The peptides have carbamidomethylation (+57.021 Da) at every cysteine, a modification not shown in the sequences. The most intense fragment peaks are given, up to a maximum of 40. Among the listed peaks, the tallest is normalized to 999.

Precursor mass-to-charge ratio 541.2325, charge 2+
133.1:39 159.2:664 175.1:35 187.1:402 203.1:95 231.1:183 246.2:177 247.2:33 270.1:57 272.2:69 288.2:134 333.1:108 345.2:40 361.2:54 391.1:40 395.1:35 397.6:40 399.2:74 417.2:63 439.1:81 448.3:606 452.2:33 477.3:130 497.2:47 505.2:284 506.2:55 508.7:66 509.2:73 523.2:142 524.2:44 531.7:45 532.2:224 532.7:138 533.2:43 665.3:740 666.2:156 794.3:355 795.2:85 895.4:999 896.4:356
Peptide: SVTECGSDAR
Posterior probability: 99%
Chemical formula: C40H68N14O19S
Error: -0.1 ppm
Matched intensity: 80%
Backbone bonds with an ion: 7 of 9
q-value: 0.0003
Protein's organism: Mus musculus
Ion assignments: y1 at 175.1 | y2 at 246.2 | y3 at 361.2 | y5 at 505.2 | y6 at 665.3 | y6^2+ at 333.1 | y7 at 794.3 | y7^2+ at 397.6 | y8 at 895.4 | b2 at 187.1 | b3 at 288.2 | b4 at 417.2 | b3-18 at 270.1 | b4-18 at 399.2 | a2 at 159.2 | y4 or y8^2+ at 448.3 | p-18^2+ at 532.2 | y5 isotope at 506.2 | y6 isotope at 666.2 | y7 isotope at 795.2 | y8 isotope at 896.4

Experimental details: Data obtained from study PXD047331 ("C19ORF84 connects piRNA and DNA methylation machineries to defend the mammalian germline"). The sample analysed here came from Mus musculus. Peptides were produced with trypsin as the protease. Fragmentation was carried out by HCD, with Orbitrap Fusion Lumos as the instrument. Fragments were measured at unit resolution, so match them within 0.5 m/z.